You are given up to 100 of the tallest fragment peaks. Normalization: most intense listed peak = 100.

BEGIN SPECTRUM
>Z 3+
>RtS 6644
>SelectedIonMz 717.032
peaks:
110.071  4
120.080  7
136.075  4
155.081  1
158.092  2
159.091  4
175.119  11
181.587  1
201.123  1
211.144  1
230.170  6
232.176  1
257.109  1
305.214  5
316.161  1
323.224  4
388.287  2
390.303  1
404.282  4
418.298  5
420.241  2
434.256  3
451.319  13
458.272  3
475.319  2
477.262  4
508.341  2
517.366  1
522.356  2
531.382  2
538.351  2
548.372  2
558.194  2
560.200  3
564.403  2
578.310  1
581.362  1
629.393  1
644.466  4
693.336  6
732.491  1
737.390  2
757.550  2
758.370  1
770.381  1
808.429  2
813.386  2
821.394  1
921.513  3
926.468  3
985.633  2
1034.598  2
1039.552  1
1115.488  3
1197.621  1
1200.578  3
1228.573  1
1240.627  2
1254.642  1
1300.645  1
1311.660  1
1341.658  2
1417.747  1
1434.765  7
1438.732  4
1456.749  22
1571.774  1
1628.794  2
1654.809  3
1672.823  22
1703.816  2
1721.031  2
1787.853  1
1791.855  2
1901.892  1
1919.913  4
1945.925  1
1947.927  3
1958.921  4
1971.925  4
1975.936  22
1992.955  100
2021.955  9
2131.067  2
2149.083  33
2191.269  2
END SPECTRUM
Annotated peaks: no ion series assigned
ID: no reliable match
Observed mass: 2148.074 Da

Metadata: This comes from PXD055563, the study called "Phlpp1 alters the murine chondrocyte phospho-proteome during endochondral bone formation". Sample from Mus musculus. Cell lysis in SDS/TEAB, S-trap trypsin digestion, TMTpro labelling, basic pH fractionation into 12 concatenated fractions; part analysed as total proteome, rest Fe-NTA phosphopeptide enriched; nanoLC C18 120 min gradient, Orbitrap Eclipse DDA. Experimental condition: material: chondrocytes; extract: total protein (unenriched); fraction: 10. Digestion of the proteins employed trypsin.